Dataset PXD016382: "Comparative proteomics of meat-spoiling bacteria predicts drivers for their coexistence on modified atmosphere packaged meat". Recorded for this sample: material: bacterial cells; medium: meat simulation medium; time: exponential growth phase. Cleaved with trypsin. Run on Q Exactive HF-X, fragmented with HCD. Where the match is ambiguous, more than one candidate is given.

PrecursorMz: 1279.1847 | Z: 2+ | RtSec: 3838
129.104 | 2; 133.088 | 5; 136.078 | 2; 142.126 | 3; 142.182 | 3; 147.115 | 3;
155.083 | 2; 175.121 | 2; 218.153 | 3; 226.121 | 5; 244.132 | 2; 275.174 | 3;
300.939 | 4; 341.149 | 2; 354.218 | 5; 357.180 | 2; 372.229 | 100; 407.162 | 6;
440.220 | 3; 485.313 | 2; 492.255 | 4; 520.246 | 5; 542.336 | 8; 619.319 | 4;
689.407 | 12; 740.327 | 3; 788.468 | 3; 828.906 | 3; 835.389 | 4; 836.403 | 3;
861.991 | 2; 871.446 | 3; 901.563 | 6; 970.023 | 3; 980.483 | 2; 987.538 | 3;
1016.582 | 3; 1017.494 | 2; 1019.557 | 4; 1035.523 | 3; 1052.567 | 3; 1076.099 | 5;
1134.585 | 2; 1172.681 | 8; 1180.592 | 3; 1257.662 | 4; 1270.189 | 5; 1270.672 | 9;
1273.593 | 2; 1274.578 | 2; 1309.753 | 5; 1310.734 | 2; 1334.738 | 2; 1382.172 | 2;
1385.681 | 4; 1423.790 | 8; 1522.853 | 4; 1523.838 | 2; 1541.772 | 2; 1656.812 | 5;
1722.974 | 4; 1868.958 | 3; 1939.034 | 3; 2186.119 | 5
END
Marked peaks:
147.115,y1 +K
218.153,y2 +A
275.174,y3 +G
372.229,y4 +P
485.313,y5 +I
542.336,y6 +G
689.407,y7 +F
788.468,y8 +V
901.563,y9 +L
1016.582,y10 +D
1172.681,y12 +GV
1309.753,y13 +H
1423.790,y14 +N
1522.853,y15 +V
1722.974,y17 +SL
861.991,y17++
1939.034,y19 +TD
970.023,y19++
1019.557,y20++ +V
1076.099,y21++ +I
407.162,b4
520.246,b5 +I
619.319,b6 +V
835.389,b8 +TD
1035.523,b10 +SL
1134.585,b11 +V
1385.681,b13 +NH
1541.772,b15 +GV
1656.812,b16 +D
828.906,b16++
1868.958,b18 +LV
2186.119,b21 +FGI
129.104,y1-H2O
354.218,y4-H2O
1017.494,b10-H2O
1270.189,p-H2O++
1270.672,p-NH3++
155.083,PG internal
226.121,PGA internal
357.180,GADI internal
136.078,imm(Y)
Call: YGADIVTDSLVNHGVDLVFGIPGAK (prob. 0.99)
Molecular formula: C116H181N29O36
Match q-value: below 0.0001